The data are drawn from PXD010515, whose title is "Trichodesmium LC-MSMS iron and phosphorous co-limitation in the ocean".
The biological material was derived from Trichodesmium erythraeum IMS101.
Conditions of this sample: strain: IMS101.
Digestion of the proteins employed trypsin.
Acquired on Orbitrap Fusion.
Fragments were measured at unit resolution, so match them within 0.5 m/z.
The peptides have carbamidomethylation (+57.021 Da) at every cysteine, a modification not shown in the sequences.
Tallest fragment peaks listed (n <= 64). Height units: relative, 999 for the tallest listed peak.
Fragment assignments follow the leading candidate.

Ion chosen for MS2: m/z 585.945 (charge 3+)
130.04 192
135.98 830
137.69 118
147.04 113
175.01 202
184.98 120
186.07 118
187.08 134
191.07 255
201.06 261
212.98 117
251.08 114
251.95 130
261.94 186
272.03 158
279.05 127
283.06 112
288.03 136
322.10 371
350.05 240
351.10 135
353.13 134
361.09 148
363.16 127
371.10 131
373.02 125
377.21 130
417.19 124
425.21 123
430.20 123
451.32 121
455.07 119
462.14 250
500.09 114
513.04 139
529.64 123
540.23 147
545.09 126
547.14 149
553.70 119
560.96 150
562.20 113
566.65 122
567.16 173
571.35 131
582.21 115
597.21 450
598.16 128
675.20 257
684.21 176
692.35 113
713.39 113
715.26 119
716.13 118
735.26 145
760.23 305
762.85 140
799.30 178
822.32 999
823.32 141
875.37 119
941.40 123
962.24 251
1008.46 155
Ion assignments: y1 = 175.01; y3 = 377.21; y4 = 540.23; y5 = 597.21; y6 = 760.23; y7 = 875.37; y8 = 962.24; b2 = 201.06; b3 = 272.03; b4 = 371.10; b4-H2O = 353.13; b10-H2O²⁺ = 571.35; imm(Y) = 135.98; y5 iso1 = 598.16
Possible identities:
* TVAVFYISDYGYSDR, probability 99%
PTMs: none | Calculated monoisotopic mass: 1754.8152 Da | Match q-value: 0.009 | Organism: Trichodesmium erythraeum | Order taken from the database: T1-V2, F5-I7, S13-D14